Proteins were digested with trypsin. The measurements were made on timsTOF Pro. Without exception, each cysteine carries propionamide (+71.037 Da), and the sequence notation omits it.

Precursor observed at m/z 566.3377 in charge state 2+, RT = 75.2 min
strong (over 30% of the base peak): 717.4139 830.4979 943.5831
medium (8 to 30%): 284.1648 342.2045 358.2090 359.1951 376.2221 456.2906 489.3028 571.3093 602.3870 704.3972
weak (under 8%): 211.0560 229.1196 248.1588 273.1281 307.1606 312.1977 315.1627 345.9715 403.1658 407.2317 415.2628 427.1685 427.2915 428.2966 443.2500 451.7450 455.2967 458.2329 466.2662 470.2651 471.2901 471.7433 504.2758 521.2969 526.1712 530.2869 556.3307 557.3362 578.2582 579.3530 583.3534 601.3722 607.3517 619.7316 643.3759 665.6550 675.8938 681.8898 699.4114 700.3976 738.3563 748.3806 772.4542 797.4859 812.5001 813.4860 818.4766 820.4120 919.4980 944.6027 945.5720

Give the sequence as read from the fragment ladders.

The precursor sits at m/z 566.3377 with charge 2+, so the neutral mass is 1130.661 Da.

Reading from the C-terminal end, the y series starts at water plus a proton (19.018):
y2 248.1588: +229.1410 = tentatively K + T, order unknown
y3 376.2221: +128.0633 = Q
y4 489.3028: +113.0807 = L/I
y5 602.3870: +113.0842 = L/I
y6 717.4139: +115.0269 = D
y7 830.4979: +113.0840 = L/I
y8 943.5831: +113.0852 = L/I
From the final y ion to the full peptide (MH+): 188.09 = tentatively S + T, order unknown

Stepping through the b ions from the N-terminus, beginning from a proton (1.007):
b? 415.2628: +414.2555 = a gap that this step does not resolve
b? 530.2869: +115.0241 = D
b? 643.3759: +113.0890 = L/I

These steps get as far as [188.09]LLDLLQ[229.1410], leaving the gaps open. I and L are not distinguished.

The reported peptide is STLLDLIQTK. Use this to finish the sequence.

- ST: calculated 188.080, observed 188.09
- TK: calculated 229.143, observed 229.1410
Peptide mass: 1130.655 Da (calculated).

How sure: 99%
What each peak is:
m/z 830.4979: y7
m/z 717.4139: y6
m/z 943.5831: y8
m/z 284.1648: b3-18
m/z 602.3870: y5
m/z 489.3028: y4
m/z 342.2045: internal-LLD
m/z 376.2221: y3
m/z 359.1951: y3-17
m/z 358.2090: y3-18
m/z 530.2869: b5
m/z 643.3759: b6
m/z 229.1196: internal-LD
m/z 699.4114: y6-18
m/z 813.4860: y7-17
m/z 812.5001: y7-18
m/z 443.2500: internal-TLLD
m/z 248.1588: y2
m/z 557.3362: p-18(2+)
m/z 471.2901: y4-18
m/z 415.2628: b4
m/z 407.2317: y7-17(2+)
m/z 700.3976: y6-17